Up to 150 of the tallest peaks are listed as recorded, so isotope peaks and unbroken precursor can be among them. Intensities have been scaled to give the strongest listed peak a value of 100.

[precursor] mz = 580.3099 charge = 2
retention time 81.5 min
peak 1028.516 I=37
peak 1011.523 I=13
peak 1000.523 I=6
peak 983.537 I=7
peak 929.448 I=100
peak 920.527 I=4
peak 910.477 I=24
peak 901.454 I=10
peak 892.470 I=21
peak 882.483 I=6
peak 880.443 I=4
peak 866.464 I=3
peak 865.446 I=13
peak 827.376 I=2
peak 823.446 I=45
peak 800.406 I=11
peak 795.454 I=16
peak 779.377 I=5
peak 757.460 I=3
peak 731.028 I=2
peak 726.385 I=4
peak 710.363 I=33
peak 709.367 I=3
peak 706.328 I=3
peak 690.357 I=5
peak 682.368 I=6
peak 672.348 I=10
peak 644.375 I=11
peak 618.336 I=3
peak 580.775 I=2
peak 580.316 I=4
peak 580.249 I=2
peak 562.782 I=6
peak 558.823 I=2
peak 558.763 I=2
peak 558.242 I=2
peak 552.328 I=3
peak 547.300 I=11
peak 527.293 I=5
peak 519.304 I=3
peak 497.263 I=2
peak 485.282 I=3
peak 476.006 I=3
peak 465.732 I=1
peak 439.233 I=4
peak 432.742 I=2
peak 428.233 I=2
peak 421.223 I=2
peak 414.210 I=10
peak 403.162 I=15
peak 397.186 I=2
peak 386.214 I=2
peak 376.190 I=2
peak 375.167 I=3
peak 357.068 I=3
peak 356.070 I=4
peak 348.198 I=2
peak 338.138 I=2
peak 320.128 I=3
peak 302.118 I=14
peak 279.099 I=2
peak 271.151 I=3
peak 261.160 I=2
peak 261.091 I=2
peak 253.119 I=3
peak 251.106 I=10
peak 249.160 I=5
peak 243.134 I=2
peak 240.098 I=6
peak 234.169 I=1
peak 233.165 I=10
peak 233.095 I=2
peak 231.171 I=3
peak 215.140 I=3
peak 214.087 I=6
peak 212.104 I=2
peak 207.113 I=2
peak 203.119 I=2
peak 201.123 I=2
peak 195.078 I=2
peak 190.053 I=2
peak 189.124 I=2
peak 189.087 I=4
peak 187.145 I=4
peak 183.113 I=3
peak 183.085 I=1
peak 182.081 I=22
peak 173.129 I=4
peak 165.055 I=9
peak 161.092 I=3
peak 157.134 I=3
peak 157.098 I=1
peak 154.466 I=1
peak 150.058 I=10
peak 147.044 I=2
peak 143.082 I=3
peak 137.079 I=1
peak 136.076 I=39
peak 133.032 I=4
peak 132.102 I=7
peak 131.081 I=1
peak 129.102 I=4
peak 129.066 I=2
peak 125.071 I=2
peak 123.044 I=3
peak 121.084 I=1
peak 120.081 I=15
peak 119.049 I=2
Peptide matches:
1) (pyro)-QQYLRQEVL	99%
Modifications: cyclisation to pyroglutamate on the N-terminus; Calculated monoisotopic mass: 1158.6033 Da; Mass error: +1.7 ppm; Matched intensity: 37%; Bond coverage: 7 of 8; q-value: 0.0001; Protein: Synaptosomal-associated protein 29 (SNAP29, O95721); Residues: 42-50; Species: Homo sapiens; Precursor neutral mass: 1158.605 Da; Order taken from the database: Q1-Q2
Peak labels: 132.10 -> y1 | 136.08 -> Imm-Y | 137.08 -> Imm-Y iso1 | 212.10 -> a2 | 231.17 -> y2 | 240.10 -> b2 | 375.17 -> a3 | 403.16 -> b3 | 414.21 -> internal RQE | 527.29 -> internal LRQE | 644.38 -> y5 | 672.35 -> b5 | 757.46 -> y6 | 800.41 -> b6 | 901.45 -> a7 | 920.53 -> y7 | 929.45 -> b7 | 1000.52 -> a8 | 1028.52 -> b8

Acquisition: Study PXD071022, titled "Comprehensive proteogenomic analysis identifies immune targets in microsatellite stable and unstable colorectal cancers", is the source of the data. Sample: Homo sapiens. Recorded for this sample: material: primary tumor tissue (colon); clinical group: colorectal adenocarcinoma; extract: HLA class I peptides (W6/32 immunoprecipitation). No protease was used to prepare these peptides. Instrument of acquisition: Orbitrap Ascend.